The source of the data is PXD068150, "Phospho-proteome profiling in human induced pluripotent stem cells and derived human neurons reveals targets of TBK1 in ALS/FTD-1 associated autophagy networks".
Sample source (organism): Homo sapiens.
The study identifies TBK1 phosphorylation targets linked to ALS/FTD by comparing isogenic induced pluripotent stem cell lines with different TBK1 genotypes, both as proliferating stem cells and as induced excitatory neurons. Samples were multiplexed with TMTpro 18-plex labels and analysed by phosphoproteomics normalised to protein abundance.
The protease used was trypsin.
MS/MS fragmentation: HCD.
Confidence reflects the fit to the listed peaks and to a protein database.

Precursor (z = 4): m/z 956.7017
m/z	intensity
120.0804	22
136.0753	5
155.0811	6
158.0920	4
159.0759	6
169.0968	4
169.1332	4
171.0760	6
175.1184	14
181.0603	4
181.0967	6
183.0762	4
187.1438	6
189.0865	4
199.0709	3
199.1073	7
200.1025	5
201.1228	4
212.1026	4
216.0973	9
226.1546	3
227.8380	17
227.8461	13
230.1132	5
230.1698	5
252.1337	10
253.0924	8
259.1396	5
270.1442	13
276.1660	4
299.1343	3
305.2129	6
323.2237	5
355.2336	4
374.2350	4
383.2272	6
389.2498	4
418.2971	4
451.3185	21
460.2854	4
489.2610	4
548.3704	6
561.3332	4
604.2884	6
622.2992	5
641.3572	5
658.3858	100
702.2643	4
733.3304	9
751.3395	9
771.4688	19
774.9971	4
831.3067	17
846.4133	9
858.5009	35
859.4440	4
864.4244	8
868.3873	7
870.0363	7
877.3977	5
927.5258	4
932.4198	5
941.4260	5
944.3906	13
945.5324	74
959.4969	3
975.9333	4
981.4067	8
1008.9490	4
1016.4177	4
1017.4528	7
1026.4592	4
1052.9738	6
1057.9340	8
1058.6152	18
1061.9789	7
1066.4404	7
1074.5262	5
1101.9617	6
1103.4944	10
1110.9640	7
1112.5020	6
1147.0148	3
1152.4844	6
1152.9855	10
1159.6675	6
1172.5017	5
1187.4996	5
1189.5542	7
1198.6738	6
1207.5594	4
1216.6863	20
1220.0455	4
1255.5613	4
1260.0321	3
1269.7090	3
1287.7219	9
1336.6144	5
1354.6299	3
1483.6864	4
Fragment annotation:
* 175.1184 = y1 +R
* 276.1660 = y2 +T
* 389.2498 = y3 +L
* 460.2854 = y4 +A
* 561.3332 = y5 +T
* 658.3858 = y6 +P
* 771.4688 = y7 +I
* 858.5009 = y8 +S
* 945.5324 = y9 +S
* 1058.6152 = y10 +L
* 1159.6675 = y11 +T
* 1216.6863 = y12 +G
* 1287.7219 = y13 +A
* 702.2643 = b3 +(+304.21)-S(+79.97)DD
* 831.3067 = b4 +E
* 944.3906 = b5 +L
* 1172.5017 = b7 +LD
* 981.4067 = b13^2
* 1110.9640 = b16^2 +STA
* 158.0920 = y1-NH3
* 259.1396 = y2-NH3
* 641.3572 = y6-NH3
* 927.5258 = y9-H2O
* 1198.6738 = y12-H2O
* 1269.7090 = y13-H2O
* 489.2610 = b2-H3PO4
* 604.2884 = b3-H3PO4
* 733.3304 = b4-H3PO4
* 959.4969 = b6-H3PO4
* 1074.5262 = b7-H3PO4
* 1189.5542 = b8-H3PO4
* 1336.6144 = b9-H3PO4
* 1483.6864 = b10-H3PO4
* 868.3873 = b12-H3PO4^2
* 932.4198 = b13-H3PO4^2
* 975.9333 = b14-H3PO4^2
* 1016.4177 = b14-NH3^2
* 1026.4592 = b15-H3PO4^2
* 1066.4404 = b15-H2O^2
* 1061.9789 = b16-H3PO4^2
* 1101.9617 = b16-H2O^2
* 1112.5020 = b17-H3PO4^2
* 1152.4844 = b17-H2O^2
* 1152.9855 = b17-NH3^2
* 1220.0455 = b19-H3PO4^2
* 1260.0321 = b19-H2O^2
* 1255.5613 = b20-H3PO4^2
* 159.0759 = GT internal
* 171.0760 = ST-H2O internal
* 181.0967 = PT-H2O internal
* 189.0865 = ST internal
* 199.1073 = PT internal
* 200.1025 = QA internal
* 201.1228 = LS internal
* 212.1026 = AGT-H2O internal
* 216.0973 = QS internal
* 230.1132 = AGT internal
* 252.1337 = PTA-H2O internal
* 253.0924 = HD internal
* 270.1442 = PTA internal
* 383.2272 = IPTA internal
* 120.0804 = imm. F
* 305.2129 = tag ion
Sequence: (+304.21)-S(+79.97)DDELLDDFFHDQSTATSQAGTLSSIPTALTR, probability 99%
Elemental formula: C154[13C]7H253N40[15N]2O63P
Share of listed intensity explained: 73%
Order not shown by the fragments: S1-D3, L6-D7, D8-Q13, S14-A16, T17-Q19